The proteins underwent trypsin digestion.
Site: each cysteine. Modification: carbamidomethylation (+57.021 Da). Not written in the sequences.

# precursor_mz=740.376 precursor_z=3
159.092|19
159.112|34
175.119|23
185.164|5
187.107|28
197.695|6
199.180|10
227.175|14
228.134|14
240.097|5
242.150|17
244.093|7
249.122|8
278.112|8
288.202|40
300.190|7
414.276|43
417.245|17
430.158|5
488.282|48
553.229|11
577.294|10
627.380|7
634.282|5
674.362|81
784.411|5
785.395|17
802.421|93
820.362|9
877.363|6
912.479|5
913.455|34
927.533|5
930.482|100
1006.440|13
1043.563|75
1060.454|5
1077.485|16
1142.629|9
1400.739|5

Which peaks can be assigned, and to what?
- y1, 175.119
- y2, 288.202
- y3, 417.245
- y4, 488.282
- y5, 674.362
- y6, 802.421
- y7, 930.482
- y8, 1043.563
- y9, 1142.629
- b2, 187.107
- b3, 300.190
- b5, 577.294
- b9, 1006.440
- b10, 1077.485
- y6-H2O, 784.411
- y6-NH3, 785.395
- y7-NH3, 913.455
- b10-NH3, 1060.454
- a2, 159.112
- internal IN, 228.134
- internal LQ, 242.150
- internal NE, 244.093
- internal NY, 278.112
- internal NEAD, 430.158
- Imm-W, 159.092

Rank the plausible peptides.
SVINYNEADAVLQQWAELR
Conf.: high
Close rivals: none found

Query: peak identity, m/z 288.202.
At m/z 288.202 the ion is y2, which denotes the last 2 residues (LR), charge 1+.

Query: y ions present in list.
y1, y2, y3, y4, y5, y6, y7, y8 and y9.

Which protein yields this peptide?
Gylcosyl hydrolase 115 C-terminal domain-containing protein (SMACR_06373, A0A8S8ZMS3), residues 569 to 587.

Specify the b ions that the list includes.
b2, b3, b5, b9 and b10.